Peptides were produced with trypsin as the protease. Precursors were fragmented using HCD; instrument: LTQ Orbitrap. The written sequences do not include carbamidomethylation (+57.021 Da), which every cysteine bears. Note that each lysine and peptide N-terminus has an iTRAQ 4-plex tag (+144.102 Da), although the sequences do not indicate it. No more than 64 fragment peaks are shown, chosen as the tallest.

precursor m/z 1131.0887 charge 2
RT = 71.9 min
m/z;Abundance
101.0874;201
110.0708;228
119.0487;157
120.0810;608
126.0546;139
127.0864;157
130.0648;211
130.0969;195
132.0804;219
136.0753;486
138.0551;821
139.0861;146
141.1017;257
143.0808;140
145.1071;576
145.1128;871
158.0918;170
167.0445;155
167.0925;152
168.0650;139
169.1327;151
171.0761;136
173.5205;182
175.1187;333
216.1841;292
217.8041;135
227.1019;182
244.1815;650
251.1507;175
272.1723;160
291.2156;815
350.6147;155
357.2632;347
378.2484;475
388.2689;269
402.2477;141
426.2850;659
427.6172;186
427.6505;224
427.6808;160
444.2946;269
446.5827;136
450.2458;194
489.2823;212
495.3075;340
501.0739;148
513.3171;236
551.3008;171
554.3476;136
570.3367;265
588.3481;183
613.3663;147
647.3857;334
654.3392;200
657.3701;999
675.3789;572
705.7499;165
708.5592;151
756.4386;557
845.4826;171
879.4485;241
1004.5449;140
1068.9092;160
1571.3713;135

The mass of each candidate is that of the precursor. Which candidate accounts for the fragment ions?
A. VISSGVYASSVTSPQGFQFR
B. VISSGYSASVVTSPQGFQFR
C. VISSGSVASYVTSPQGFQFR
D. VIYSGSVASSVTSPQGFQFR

Answer: C

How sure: 99%
Fragment ions:
mz,ion
175.1187,y1
450.2458,y3
654.3392,y5
879.4485,y7
244.1815,b1
357.2632,b2
444.2946,b3
588.3481,b5
675.3789,b6
845.4826,b8
158.0918,y1-NH3
426.2850,b3-H2O
513.3171,b4-H2O
570.3367,b5-H2O
657.3701,b6-H2O
756.4386,b7-H2O
216.1841,a1
647.3857,a6
120.0810,imm F
136.0753,imm Y